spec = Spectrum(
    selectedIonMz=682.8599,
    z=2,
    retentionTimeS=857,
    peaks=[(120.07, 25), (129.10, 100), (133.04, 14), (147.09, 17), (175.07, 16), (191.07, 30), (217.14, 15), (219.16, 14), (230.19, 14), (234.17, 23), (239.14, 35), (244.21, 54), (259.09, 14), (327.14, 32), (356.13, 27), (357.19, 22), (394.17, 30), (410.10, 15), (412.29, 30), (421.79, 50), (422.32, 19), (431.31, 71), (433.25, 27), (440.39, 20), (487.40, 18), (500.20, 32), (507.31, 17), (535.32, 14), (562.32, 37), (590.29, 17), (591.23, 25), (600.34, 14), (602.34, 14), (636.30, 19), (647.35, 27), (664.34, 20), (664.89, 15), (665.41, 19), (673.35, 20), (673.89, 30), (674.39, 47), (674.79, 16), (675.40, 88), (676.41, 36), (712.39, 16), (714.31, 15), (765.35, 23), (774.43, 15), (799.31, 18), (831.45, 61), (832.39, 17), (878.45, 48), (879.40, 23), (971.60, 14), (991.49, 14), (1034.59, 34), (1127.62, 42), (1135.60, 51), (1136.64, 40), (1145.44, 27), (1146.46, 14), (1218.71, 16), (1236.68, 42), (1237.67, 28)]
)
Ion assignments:
147.09,y(1)+ +K
234.17,y(2)+ +S
394.17,y(3)+ +C(cam)
507.31,y(4)+ +I
636.30,y(5)+ +E
765.35,y(6)+ +E
878.45,y(7)+ +I
1034.59,y(9)+ +GV
1135.60,y(10)+ +T
1236.68,y(11)+ +T
230.19,b(2)+ +KT
487.40,b(5)+ +TGV
600.34,b(6)+ +I
971.60,b(9)+ +EEI
1218.71,b(11)+ +C(cam)S
129.10,y(1)-H2O+
217.14,y(2)-NH3+
712.39,b(7)-NH3+
673.89,prec-H2O++
879.40,y(7)+ 13C
1136.64,y(10)+ 13C
1237.67,y(11)+ 13C
Suggested sequence: KTTGVIEEIC(cam)SK
Estimated confidence: 99%
PTMs: carbamidomethylation on C10
Calculated monoisotopic mass: 1363.7017 Da
Precursor mass error: +2.6 ppm
Intensity explained: 35%
Bonds covered: 10 of 11
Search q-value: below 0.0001
Protein: Translation initiation factor 2 subunit alpha (Nmar_0077, A9A116)
Residues: 158-169
Taxon: Nitrosopumilus maritimus

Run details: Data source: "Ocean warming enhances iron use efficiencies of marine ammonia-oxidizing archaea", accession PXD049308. This sample is of Nitrosopumilus maritimus SCM1 origin. Digestion: trypsin. Source instrument: Orbitrap Fusion. Expect fragment mass errors of up to 0.5 m/z.